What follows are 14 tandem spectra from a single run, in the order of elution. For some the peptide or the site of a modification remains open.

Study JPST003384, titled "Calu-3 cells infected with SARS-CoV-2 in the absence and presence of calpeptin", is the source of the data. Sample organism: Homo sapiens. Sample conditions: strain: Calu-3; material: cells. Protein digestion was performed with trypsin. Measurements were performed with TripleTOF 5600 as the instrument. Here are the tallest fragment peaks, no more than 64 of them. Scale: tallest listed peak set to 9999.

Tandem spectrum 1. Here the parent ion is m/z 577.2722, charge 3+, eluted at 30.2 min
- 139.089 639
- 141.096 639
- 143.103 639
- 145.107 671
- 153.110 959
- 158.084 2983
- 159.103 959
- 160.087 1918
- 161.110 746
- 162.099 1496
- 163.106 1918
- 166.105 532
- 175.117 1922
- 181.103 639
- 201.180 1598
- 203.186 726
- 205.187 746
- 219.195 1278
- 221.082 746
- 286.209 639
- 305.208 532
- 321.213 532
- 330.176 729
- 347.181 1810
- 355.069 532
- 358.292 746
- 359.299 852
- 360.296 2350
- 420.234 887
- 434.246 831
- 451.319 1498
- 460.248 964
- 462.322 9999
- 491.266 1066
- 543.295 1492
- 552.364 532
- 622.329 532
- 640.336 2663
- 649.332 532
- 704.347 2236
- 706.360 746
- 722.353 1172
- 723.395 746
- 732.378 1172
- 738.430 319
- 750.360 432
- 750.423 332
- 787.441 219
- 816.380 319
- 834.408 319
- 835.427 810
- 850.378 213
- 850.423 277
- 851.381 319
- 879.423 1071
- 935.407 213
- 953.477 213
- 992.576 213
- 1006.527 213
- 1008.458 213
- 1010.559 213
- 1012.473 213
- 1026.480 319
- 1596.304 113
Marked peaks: 175.117 = y(1)+ | 460.248 = y(4)+ | 704.347 = y(6)+ | 851.381 = y(7)+ | 879.423 = b(6)+ | 1026.480 = b(7)+ | 732.378 = b(5)-H2O+ | 1008.458 = b(7)-H2O+
Ranked matches: {"(+304.21)-EGTGTEM(+15.99)PM(+15.99)IGDR": 0.90}

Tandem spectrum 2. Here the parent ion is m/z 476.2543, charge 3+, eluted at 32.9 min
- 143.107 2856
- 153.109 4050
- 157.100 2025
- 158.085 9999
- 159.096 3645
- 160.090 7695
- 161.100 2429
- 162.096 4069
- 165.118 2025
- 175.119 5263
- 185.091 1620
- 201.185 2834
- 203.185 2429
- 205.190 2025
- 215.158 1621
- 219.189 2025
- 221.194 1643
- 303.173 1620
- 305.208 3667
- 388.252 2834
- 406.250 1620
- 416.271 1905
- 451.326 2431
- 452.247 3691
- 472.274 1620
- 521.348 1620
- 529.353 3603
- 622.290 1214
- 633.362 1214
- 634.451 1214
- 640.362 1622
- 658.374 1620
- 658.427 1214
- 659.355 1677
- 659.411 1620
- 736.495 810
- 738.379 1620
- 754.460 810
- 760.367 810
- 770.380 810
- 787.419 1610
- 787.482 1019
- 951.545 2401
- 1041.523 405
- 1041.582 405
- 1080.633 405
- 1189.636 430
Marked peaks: 175.119 = y(1)+ | 303.173 = y(2)+ | 529.353 = y(4)+ | 787.419 = y(6)+ | 452.247 = b(1)+
Ranked matches: {"(+304.21)-M(+15.99)STEEIIQR": 0.45}

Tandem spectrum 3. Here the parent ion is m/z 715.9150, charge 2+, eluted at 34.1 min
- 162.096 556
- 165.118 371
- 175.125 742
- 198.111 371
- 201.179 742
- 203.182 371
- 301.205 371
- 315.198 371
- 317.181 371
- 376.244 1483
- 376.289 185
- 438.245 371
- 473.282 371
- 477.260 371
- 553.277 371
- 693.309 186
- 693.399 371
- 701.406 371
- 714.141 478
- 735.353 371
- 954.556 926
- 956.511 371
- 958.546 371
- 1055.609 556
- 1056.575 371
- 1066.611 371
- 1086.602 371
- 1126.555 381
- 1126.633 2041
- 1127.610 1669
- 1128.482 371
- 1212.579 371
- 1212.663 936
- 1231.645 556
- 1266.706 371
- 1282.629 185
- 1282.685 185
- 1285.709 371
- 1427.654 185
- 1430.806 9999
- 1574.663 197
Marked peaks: 473.282 = y(4)+ | 376.244 = b(1)+ | 958.546 = b(7)+ | 1086.602 = b(8)+
Ranked matches: {"(+304.21)-ATGPVVEQAVR": 0.55}

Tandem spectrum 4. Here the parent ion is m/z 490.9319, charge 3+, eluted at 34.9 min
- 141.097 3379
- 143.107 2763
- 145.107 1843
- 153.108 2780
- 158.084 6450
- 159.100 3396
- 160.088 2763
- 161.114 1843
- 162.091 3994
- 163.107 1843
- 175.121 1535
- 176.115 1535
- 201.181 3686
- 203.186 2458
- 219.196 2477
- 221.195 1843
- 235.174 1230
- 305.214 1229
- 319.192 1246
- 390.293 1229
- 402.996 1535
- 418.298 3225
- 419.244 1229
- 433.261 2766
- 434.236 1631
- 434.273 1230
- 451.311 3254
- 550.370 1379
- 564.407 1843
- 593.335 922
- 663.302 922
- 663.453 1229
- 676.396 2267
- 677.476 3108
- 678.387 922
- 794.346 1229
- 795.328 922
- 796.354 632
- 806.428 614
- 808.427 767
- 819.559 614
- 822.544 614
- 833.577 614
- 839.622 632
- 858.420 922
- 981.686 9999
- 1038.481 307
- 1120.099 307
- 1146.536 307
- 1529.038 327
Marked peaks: none
Ranked matches: unidentified

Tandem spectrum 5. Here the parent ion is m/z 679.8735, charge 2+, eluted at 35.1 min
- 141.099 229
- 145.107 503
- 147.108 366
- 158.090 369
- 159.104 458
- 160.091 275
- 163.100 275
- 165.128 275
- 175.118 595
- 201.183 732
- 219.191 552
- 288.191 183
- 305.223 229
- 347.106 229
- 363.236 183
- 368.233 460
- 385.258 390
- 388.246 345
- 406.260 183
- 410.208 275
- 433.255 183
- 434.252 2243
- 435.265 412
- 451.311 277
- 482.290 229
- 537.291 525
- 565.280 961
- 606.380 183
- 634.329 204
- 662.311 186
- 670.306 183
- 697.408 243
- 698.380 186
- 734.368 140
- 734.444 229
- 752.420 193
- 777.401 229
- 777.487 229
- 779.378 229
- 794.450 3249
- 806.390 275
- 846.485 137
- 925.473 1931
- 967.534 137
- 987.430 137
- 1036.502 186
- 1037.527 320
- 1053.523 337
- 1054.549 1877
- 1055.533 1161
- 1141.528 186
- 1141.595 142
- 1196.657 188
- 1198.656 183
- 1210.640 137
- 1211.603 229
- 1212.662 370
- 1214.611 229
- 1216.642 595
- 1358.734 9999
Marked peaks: none
Ranked matches: not identified

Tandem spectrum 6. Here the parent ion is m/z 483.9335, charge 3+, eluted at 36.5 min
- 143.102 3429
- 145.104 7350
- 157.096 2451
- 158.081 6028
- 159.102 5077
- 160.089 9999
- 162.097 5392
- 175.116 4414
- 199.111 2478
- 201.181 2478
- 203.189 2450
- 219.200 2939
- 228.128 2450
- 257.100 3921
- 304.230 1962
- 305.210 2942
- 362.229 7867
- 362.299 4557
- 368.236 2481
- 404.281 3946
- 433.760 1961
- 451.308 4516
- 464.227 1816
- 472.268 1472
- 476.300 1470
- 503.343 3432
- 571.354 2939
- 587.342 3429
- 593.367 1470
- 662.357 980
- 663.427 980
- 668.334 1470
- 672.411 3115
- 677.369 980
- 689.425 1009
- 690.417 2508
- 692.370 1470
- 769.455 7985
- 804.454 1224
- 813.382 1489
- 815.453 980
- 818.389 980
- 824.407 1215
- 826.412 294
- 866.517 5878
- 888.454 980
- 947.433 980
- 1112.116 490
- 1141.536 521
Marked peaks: none
Ranked matches: no peptide assigned

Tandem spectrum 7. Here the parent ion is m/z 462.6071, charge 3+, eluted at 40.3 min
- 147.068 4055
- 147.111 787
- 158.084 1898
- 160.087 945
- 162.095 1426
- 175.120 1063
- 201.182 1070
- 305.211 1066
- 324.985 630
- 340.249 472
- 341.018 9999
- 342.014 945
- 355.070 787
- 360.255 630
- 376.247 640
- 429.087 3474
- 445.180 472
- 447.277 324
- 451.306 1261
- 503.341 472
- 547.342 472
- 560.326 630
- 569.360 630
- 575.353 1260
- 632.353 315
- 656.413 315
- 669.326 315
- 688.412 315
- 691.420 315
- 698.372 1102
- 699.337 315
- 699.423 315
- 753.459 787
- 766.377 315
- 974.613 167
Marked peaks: 175.120 = y(1)+ | 698.372 = y(6)+ | 376.247 = b(1)+ | 575.353 = b(3)+ | 547.342 = a(3)+ | 305.211 = intact tag
Ranked matches: {"(+304.21)-AAQIPSPLER": 0.35}

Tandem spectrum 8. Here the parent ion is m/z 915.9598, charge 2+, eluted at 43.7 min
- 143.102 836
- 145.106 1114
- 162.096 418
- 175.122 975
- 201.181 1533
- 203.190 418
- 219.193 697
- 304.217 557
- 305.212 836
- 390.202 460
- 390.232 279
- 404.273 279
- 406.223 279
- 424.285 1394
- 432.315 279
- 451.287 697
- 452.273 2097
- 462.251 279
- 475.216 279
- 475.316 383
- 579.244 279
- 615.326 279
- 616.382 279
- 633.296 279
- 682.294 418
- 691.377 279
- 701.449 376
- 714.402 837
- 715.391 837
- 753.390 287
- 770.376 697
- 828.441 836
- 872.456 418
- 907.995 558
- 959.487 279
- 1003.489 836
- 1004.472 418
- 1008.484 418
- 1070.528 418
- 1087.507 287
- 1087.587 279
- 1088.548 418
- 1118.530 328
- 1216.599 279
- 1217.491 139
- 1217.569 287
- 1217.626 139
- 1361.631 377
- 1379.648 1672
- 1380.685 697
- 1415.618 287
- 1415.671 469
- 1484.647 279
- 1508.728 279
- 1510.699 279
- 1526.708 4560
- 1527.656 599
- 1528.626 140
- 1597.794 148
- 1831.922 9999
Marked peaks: 175.122 = y(1)+ | 390.202 = y(4)+ | 714.402 = y(8)+ | 828.441 = y(9)+ | 959.487 = y(10)+ | 1216.599 = y(12)+ | 1379.648 = y(13)+ | 452.273 = b(1)+ | 872.456 = b(4)+ | 1003.489 = b(5)+ | 1070.528 = y(11)-NH3+ | 1361.631 = y(13)-H2O+ | 424.285 = a(1)+
Ranked matches: {"(+304.21)-FYEQMNGPVAGASR": 0.90}

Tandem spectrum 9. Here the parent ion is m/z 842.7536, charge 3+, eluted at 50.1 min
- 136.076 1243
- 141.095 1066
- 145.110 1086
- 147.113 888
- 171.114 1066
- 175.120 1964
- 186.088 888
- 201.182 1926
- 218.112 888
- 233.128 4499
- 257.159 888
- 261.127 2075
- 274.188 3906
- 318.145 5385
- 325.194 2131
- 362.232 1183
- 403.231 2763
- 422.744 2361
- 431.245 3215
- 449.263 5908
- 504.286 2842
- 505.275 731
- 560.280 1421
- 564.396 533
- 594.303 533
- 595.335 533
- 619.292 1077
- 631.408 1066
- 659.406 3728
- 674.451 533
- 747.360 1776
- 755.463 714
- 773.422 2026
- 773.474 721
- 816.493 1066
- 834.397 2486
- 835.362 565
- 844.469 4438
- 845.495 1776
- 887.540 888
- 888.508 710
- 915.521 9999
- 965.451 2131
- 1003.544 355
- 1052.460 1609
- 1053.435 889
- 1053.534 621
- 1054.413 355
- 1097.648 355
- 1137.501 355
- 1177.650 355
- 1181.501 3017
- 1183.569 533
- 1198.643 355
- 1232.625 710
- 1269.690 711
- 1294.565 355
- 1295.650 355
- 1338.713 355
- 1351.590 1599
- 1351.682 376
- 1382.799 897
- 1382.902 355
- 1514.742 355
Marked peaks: 175.120 = y(1)+ | 274.188 = y(2)+ | 403.231 = y(3)+ | 504.286 = y(4)+ | 747.360 = y(6)+ | 834.397 = y(7)+ | 965.451 = y(8)+ | 1052.460 = y(9)+ | 1181.501 = y(10)+ | 1351.590 = y(12)+ | 362.232 = b(1)+ | 449.263 = b(2)+ | 659.406 = b(4)+ | 844.469 = b(6)+ | 915.521 = b(7)+ | 257.159 = y(2)-NH3+ | 631.408 = a(4)+ | 816.493 = a(6)+ | 171.114 = int. GI | 186.088 = int. NA | 318.145 = int. PYG | 136.076 = Imm-Y
Ranked matches: {"(+304.21)-GSPLNAAPYGIESMSQDTEVR": 0.99}

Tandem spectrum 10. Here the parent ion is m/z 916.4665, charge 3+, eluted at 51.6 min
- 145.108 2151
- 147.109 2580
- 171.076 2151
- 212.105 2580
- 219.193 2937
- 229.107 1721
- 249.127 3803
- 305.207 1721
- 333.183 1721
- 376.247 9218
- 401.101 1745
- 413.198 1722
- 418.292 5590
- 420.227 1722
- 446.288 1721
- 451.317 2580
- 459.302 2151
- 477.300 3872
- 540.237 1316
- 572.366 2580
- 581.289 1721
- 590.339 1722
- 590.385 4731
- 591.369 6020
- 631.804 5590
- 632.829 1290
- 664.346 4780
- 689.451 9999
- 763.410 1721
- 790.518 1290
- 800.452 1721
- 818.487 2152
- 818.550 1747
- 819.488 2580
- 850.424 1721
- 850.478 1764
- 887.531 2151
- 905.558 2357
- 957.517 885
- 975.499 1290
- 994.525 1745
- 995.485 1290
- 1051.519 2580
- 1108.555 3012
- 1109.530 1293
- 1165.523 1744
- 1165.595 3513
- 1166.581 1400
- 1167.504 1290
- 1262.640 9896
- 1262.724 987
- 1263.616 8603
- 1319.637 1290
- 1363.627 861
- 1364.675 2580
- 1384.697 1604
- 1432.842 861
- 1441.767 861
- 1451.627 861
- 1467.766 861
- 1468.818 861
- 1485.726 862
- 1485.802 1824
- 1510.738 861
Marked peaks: 333.183 = y(3)+ | 664.346 = y(6)+ | 763.410 = y(7)+ | 1051.519 = y(11)+ | 1108.555 = y(12)+ | 1262.640 = y(14)+ | 631.804 = y(14)++ | 1510.738 = y(16)+ | 376.247 = b(1)+ | 477.300 = b(2)+ | 590.385 = b(3)+ | 689.451 = b(4)+ | 818.487 = b(5)+ | 1485.802 = b(12)+ | 572.366 = b(3)-H2O+ | 887.531 = b(6)-H2O+ | 1467.766 = b(12)-H2O+ | 212.105 = int. PGG
Ranked matches: {"(+304.21)-ATLVESSTSGFTPGGGGSSVSMIASR": 0.90}

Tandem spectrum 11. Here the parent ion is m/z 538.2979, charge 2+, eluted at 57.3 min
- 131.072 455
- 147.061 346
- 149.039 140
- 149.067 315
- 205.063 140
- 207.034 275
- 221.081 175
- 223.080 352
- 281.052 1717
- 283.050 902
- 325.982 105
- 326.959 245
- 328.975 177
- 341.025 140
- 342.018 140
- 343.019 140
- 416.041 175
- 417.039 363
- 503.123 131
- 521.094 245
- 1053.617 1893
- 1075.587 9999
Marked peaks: none
Ranked matches: not identified

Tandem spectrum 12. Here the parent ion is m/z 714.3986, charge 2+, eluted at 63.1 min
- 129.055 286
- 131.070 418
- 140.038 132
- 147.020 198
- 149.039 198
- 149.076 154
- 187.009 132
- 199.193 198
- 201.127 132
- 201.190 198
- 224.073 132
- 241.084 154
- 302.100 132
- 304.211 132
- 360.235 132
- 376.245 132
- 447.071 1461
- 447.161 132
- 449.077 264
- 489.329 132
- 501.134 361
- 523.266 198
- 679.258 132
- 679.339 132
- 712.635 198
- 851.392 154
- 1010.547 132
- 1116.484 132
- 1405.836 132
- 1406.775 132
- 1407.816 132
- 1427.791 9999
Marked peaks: none
Ranked matches: none found

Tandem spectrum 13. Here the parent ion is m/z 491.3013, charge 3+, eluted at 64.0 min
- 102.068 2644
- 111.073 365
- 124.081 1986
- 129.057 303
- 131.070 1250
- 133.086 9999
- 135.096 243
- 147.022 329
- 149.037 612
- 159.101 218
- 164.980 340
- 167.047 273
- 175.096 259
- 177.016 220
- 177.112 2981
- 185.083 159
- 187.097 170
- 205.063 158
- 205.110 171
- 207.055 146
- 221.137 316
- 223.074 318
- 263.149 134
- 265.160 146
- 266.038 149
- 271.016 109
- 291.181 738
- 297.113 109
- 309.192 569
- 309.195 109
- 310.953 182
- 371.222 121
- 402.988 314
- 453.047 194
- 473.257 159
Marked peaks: none
Ranked matches: none found

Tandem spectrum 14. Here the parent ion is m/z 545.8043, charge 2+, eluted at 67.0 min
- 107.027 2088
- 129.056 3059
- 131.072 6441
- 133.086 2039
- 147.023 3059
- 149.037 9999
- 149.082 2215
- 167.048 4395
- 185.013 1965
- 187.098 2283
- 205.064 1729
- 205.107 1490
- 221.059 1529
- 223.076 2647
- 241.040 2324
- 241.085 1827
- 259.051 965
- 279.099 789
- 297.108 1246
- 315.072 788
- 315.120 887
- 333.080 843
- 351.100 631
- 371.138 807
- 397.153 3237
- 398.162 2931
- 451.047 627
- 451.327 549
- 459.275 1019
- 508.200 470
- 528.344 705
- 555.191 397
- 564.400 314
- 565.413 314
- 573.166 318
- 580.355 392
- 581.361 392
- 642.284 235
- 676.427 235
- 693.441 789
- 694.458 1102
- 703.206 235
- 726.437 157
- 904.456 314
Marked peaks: none
Ranked matches: unidentified